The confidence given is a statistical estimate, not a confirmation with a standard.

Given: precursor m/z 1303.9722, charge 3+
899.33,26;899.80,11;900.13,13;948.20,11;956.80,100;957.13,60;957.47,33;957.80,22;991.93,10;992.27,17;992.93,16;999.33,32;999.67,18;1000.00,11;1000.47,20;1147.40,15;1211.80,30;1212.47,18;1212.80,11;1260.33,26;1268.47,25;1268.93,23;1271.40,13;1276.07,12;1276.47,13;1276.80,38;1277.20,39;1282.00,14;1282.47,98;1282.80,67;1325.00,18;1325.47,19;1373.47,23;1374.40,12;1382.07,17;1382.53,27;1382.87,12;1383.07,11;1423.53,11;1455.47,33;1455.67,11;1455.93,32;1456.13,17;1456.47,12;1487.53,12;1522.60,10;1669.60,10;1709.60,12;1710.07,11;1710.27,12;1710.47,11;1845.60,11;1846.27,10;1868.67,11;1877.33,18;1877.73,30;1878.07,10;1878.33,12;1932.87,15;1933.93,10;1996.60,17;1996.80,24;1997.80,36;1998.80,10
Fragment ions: 999.33 [y8]; 1260.33 [y10]; 1373.47 [y11]; 1996.80 [y16]; 1522.60 [y22²⁺]; 1709.60 [y25²⁺]; 1669.60 [b9]; 899.33 [b10²⁺]; 956.80 [b11²⁺]; 1147.40 [b14²⁺]; 1212.47 [b15²⁺]; 1268.47 [b16²⁺]; 1325.47 [b17²⁺]; 1382.53 [b18²⁺]; 1455.47 [b19²⁺]; 1374.40 [y11 iso1]; 1997.80 [y16 iso1]
Likeliest peptide: [TMTpro]-ADNNFNK[TMTpro]EQQN[Deamidated]AFYEILNM[Oxidation]PNLNEEQR picked at isotope +1, probability 55%; alternatively [TMTpro]-ADNNFNK[TMTpro]EQQNAFYEILN[Deamidated]M[Oxidation]PNLNEEQR picked at isotope +1, probability 5%
Precursor neutral mass: 3908.895 Da (M+1 peak)

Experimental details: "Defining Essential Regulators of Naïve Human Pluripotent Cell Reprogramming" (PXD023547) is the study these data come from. The sample was prepared from Homo sapiens. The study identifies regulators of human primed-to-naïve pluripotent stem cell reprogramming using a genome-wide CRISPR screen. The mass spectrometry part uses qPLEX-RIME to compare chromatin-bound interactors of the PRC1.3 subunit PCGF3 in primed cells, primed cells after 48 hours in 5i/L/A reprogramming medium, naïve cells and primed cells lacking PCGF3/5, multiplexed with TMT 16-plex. Dual cross-linking (DSG, formaldehyde), feeder depletion, nuclear chromatin sonication, anti-PCGF3+5 immunoprecipitation, on-bead trypsin digestion, TMT 16-plex labelling (qPLEX-RIME), Orbitrap Fusion Lumos LC-MS/MS; processed in Proteome Discoverer. Sample details: material: pluripotent stem cell chromatin; extract: anti-PCGF3+5 chromatin immunoprecipitation (RIME). The proteins had been digested by trypsin. The peptide ions were fragmented by CID; the mass spectrometer was Orbitrap Fusion Lumos. Fragment m/z values are accurate only to about 0.5.